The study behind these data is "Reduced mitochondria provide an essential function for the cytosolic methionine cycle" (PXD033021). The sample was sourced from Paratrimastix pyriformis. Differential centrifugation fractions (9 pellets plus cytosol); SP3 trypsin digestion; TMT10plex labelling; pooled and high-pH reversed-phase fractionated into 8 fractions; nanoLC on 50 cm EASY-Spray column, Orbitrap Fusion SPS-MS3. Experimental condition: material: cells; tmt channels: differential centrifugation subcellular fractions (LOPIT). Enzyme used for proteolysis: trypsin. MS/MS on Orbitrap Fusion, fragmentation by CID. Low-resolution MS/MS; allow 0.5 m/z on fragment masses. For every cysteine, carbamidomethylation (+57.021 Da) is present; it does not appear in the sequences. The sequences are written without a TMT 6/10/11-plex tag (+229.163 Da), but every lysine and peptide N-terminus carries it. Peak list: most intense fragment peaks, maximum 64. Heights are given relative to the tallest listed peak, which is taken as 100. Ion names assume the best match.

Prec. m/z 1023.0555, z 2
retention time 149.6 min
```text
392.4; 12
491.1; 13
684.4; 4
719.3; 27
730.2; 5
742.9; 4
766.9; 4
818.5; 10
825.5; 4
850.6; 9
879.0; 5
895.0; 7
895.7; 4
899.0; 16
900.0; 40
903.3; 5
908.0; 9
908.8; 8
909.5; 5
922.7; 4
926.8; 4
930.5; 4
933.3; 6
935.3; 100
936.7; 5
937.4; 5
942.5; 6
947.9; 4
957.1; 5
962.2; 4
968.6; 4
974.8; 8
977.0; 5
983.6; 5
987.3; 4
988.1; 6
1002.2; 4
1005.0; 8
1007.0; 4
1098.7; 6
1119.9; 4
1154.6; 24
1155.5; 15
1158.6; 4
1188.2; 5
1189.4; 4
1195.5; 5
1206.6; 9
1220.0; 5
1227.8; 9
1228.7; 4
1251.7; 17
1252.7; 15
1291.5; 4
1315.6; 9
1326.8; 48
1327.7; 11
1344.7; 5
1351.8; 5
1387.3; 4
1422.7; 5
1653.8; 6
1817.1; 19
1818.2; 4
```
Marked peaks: 392.4 -> y3, 719.3 -> y6, 818.5 -> y7, 968.6 -> b8-NH3, 1098.7 -> b9, 1227.8 -> b10, 1228.7 -> b10 isotope, 1315.6 -> y12, 1326.8 -> b11, 1327.7 -> b11 isotope, 1653.8 -> b14, 1817.1 -> b15, 1818.2 -> b15 isotope
Possible identities:
* TQGLTPTGIEVPTEYPI [likely]
Precursor neutral mass: 2044.096 Da